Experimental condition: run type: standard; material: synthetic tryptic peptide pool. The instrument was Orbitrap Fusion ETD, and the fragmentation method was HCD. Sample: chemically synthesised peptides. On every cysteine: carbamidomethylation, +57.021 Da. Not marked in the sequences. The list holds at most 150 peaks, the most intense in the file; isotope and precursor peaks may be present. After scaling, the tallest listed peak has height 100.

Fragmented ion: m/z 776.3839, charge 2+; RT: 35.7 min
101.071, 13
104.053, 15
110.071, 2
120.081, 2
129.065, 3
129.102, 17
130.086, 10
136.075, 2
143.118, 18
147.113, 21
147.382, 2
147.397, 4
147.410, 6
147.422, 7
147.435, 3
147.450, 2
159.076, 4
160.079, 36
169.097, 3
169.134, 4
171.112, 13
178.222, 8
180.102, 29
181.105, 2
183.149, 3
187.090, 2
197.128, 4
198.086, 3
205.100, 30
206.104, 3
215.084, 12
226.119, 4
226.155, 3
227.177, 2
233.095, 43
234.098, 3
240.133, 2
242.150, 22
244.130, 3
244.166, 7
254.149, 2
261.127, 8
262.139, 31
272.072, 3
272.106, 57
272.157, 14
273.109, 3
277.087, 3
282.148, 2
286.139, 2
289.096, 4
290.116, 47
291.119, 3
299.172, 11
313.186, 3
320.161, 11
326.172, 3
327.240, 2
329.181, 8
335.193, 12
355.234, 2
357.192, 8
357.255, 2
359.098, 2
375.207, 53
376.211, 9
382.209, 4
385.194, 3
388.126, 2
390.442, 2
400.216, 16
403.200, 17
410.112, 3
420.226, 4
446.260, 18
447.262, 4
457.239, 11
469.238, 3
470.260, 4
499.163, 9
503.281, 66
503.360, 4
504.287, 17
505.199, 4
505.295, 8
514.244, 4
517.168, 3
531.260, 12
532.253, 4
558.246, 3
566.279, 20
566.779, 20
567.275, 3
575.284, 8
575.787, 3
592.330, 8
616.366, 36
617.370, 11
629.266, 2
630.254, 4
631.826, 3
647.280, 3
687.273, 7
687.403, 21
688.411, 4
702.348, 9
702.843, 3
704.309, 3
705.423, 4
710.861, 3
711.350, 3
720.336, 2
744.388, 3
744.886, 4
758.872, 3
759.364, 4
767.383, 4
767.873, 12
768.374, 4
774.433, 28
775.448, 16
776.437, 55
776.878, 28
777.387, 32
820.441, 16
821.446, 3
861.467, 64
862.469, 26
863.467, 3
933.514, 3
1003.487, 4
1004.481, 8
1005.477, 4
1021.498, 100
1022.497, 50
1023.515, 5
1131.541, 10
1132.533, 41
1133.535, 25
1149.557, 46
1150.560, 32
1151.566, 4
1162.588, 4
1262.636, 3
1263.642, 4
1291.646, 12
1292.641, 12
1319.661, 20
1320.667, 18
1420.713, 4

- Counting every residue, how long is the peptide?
  15 residues long.

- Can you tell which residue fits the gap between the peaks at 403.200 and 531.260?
  The gap equals 128.060 and corresponds to glutamine (Q), which has a residue mass of 128.059.

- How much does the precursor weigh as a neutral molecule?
  M = (m/z − 1.00728) × 2 = 1550.753 Da.

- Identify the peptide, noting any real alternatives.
  MTGLQCSSALGALDK (confidence 90%)

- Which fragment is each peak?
  147.113 is y1+, 262.139 is y2+, 446.260 is y4+, 503.281 is y5+, 616.366 is y6+, 687.403 is y7+, 774.433 is y8+, 861.467 is y9+, 1021.498 is y10+, 1149.557 is y11+, 575.284 is y11++, 1262.636 is y12+, 631.826 is y12++, 1319.661 is y13+, 1420.713 is y14+, 710.861 is y14++, 233.095 is b2+, 290.116 is b3+, 403.200 is b4+, 531.260 is b5+, 129.102 is y1-H2O+, 130.086 is y1-NH3+, 244.130 is y2-H2O+, 1003.487 is y10-H2O+, 1131.541 is y11-H2O+, 1132.533 is y11-NH3+, 566.279 is y11-H2O++, 702.348 is y14-NH3++, 215.084 is b2-H2O+, 272.106 is b3-H2O+, 385.194 is b4-H2O+, 205.100 is a2+, 375.207 is a4+, 129.065 is int GA, 143.118 is int GL-CO, 159.076 is int TG, 171.112 is int GL, 242.150 is int LQ, 254.149 is int TGL-H2O, 272.157 is int TGL, 289.096 is int QC, 299.172 is int GLQ, 313.186 is int ALGA, 329.181 is int SALG, 355.234 is int LGAL, 400.216 is int TGLQ, 101.071 is Q immonium, 104.053 is M immonium, 206.104 is a2+ M+1, 234.098 is b2+ M+1, 273.109 is b3-H2O+ M+1, 291.119 is b3+ M+1, 376.211 is a4+ M+1, 447.262 is y4+ M+1, 504.287 is y5+ M+1, 505.295 is y5+ M+2, 566.779 is y11-H2O++ M+1, 567.275 is y11-H2O++ M+2, 575.787 is y11++ M+1, 617.370 is y6+ M+1, 688.411 is y7+ M+1, 702.843 is y14-NH3++ M+1, 711.350 is y14++ M+1, 775.448 is y8+ M+1, 862.469 is y9+ M+1, 863.467 is y9+ M+2, 1022.497 is y10+ M+1, 1023.515 is y10+ M+2, 1133.535 is y11-NH3+ M+1, 1150.560 is y11+ M+1, 1151.566 is y11+ M+2, 1263.642 is y12+ M+1, 1320.667 is y13+ M+1

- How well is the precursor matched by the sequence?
  m/z (calc) = 776.3789; error = +6.4 ppm.